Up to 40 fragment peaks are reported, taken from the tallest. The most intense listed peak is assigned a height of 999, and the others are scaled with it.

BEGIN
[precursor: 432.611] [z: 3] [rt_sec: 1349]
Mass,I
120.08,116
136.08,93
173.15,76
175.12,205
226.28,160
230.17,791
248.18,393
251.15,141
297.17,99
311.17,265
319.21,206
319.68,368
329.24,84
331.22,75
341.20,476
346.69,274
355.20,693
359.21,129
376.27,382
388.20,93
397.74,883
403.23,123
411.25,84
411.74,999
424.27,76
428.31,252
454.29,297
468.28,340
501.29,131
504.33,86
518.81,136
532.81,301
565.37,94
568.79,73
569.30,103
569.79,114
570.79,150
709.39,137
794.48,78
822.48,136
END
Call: [TMT6plex]-VVHVQQK[TMT6plex] (probable)
Molecular formula: C53[13C]8H104N14[15N]2O14
Explained intensity: 17%
Source protein: ATPase family AAA domain-containing protein 5 (ATAD5, Q96QE3)
Location: 870-876
Residues the ladder does not order: V4-Q5
Marked peaks: 230.17 = cleaved tag; 329.24 = b1; 376.27 = y1; 428.31 = b2; 504.33 = y2; 565.37 = b3

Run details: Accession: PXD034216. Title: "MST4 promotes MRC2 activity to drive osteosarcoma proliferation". Taxon: Homo sapiens. Sample details: strain: SaOS-2; material: osteosarcoma cells; tmt mix: MST4 overexpression and empty vector control, three replicates each. The digestion used trypsin. Measured on Orbitrap Fusion (HCD).